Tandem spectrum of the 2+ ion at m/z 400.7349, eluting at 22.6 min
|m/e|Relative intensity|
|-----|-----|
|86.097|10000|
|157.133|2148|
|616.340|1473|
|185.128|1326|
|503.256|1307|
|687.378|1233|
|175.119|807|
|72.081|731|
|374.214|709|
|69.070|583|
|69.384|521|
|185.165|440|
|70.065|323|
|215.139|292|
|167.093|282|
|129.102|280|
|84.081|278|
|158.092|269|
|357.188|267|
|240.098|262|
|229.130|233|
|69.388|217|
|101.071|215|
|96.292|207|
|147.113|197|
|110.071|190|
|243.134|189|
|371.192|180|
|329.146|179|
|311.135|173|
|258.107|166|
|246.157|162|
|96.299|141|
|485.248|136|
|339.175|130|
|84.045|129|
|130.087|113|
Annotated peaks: 175.119 [y1]; 246.157 [y2]; 374.214 [y3]; 503.256 [y4]; 616.340 [y5]; 687.378 [y6]; 185.128 [b2]; 158.092 [y1-NH3]; 229.130 [y2-NH3]; 357.188 [y3-NH3]; 485.248 [y4-H2O]; 157.133 [a2]; 215.139 [int. IE-CO]; 240.098 [int. EQ-H2O]; 243.134 [int. IE]; 258.107 [int. EQ]; 311.135 [int. EQA-H2O]; 329.146 [int. EQA]; 371.192 [int. IEQ]; 84.045 [immonium E-H2O]; 86.097 [immonium L/I]; 101.071 [immonium Q]
Rank 1: IAIEQAR
Probability correct: 98%
Other candidates: -
Modifications: none
Elemental formula: C34H61N11O11
Theoretical neutral mass: 799.4552 Da
Explained intensity: 83%
Cleavages seen: 6 of 6
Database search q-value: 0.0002

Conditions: This sample is of Escherichia coli origin. The enzyme used for digestion was trypsin. These are HCD spectra acquired on Q Exactive.